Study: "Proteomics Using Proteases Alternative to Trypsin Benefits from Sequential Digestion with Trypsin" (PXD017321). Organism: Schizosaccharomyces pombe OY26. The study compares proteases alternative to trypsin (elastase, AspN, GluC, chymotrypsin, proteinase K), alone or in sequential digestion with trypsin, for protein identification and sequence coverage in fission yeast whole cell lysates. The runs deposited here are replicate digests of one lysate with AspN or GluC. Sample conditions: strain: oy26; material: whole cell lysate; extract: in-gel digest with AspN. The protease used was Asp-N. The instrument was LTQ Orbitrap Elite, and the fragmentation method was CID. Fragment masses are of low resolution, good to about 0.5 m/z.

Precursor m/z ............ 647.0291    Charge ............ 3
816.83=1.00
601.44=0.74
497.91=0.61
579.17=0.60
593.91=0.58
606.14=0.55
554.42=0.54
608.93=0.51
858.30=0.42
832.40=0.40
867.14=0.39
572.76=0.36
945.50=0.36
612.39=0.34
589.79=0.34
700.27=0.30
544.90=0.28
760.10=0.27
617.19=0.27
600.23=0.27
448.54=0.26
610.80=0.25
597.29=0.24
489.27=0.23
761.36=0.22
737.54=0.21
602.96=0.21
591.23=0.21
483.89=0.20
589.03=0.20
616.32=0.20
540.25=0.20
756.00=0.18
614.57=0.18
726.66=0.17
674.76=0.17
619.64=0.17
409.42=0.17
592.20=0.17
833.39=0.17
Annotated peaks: b8(2+) 497.91; b9(2+) 554.42; b10(2+) 589.79; y16(3+) 608.93; b13(2+) 760.10; y7 761.36; b14(2+) 816.83; y8 832.40; y8 isotope 833.39; b15(2+) 867.14; y9 945.50
Candidate sequences: {"DKRTHEQVIALRAITTS": "highly likely, 90%"}
Modifications: none; Monoisotopic mass: 1938.0647 Da; Mass error: +0.4 ppm; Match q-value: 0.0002; From protein: GMP synthase [glutamine-hydrolyzing] (gua2, Q9P772); Taxon: Schizosaccharomyces pombe